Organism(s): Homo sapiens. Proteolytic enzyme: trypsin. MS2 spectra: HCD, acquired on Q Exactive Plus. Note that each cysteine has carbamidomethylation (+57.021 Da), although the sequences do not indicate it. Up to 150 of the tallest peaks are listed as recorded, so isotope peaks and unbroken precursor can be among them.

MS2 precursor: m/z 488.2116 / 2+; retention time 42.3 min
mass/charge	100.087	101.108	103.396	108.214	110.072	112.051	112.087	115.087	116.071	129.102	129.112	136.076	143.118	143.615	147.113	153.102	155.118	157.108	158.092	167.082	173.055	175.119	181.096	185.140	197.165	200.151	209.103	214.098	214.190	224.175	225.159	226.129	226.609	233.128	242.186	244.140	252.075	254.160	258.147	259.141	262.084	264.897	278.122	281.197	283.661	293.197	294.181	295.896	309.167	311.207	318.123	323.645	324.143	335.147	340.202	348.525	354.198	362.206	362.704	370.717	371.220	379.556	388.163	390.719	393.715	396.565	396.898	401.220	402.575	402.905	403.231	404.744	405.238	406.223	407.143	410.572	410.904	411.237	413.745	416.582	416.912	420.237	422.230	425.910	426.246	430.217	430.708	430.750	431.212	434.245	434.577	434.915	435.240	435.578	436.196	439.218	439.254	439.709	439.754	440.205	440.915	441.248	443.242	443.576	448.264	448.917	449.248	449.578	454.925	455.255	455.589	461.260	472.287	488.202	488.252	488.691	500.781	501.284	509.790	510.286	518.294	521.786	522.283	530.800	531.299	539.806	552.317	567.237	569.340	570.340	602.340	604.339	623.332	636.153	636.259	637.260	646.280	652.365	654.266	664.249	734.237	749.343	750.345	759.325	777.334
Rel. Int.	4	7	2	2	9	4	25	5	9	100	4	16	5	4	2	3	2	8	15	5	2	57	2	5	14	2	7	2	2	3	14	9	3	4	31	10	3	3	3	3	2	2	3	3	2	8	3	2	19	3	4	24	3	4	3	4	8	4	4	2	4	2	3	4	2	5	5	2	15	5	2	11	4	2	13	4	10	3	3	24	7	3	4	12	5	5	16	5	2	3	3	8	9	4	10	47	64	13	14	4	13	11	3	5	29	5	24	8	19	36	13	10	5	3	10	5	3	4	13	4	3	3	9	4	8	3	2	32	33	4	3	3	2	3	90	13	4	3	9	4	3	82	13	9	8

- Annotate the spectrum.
  175.12 [y1+]; 335.15 [y2+]; 436.20 [y3+]; 567.24 [y4+]; 734.24 [y5+]; 242.19 [b2+]; 157.11 [y1-H2O+]; 158.09 [y1-NH3+]; 318.12 [y2-NH3+]; 636.26 [y5-H3PO4+]; 749.34 [y6-H3PO4+]; 224.18 [b2-H2O+]; 225.16 [b2-NH3+]; 311.21 [b3-H3PO4+]; 101.11 [a1+]; 214.19 [a2+]; 439.22 [precursor-H3PO4++]; 112.09 [Imm-R-NH3]; 129.11 [Imm-R]; 637.26 [y5-H3PO4+ 13C]; 750.35 [y6-H3PO4+ 13C]

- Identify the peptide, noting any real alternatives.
  KLS(+79.97)MTCR (99%)